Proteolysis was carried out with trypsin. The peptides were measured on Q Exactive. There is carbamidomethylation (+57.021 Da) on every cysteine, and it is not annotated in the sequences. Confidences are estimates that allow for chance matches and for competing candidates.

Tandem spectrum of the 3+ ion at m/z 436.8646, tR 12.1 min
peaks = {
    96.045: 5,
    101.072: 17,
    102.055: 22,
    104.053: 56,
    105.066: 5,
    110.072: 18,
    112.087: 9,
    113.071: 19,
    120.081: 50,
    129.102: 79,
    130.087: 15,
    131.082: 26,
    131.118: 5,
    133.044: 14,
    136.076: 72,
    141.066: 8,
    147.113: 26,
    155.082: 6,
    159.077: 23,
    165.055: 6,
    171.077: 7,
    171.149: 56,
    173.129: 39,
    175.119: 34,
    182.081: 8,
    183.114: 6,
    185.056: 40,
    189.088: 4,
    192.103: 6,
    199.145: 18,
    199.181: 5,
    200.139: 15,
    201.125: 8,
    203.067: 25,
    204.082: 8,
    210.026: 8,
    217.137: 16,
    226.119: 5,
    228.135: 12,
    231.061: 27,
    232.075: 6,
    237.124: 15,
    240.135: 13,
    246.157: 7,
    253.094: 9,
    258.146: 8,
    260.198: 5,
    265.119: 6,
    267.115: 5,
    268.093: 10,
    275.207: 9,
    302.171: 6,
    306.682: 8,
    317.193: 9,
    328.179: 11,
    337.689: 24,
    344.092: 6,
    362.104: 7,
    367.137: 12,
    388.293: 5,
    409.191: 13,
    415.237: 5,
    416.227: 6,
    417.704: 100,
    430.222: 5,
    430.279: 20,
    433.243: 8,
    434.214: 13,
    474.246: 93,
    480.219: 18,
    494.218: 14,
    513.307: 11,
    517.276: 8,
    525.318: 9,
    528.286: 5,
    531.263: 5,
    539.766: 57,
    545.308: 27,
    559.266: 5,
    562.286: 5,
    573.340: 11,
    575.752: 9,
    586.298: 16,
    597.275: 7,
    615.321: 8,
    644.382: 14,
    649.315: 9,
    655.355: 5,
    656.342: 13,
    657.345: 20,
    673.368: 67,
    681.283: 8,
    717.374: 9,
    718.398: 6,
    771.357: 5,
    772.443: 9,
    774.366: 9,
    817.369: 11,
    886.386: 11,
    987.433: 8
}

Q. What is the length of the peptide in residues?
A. It contains 11 residues.

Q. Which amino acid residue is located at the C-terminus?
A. It is arginine (R).

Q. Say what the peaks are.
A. immonium M (104.05), immonium R-NH3 (112.09), immonium C(cam) (133.04), y1 (175.12), a2 (203.07), b2 (231.06), y5^2+ (302.17), y6^2+ (337.69), b3-H2O (344.09), b3 (362.10), y7-NH3^2+ (409.19), y3-NH3 (415.24), y7^2+ (417.70), y8^2+ (474.25), y9^2+ (539.77), y10^2+ (597.28), y6-NH3 (657.35), y7-NH3 (817.37)

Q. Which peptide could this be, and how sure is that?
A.
1) DDMLCAGNTRR, 99%

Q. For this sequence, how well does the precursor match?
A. The expected m/z is 436.8643, making the error +0.7 ppm.

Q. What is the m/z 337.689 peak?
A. m/z 337.689 is identified as y6^2+, representing the last 6 residues (AGNTRR), charge 2+.

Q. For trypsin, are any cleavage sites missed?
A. The enzyme failed to cut after R10, giving a count of 1.

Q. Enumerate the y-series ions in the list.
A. y1, y5, y6, y7, y8, y9 and y10.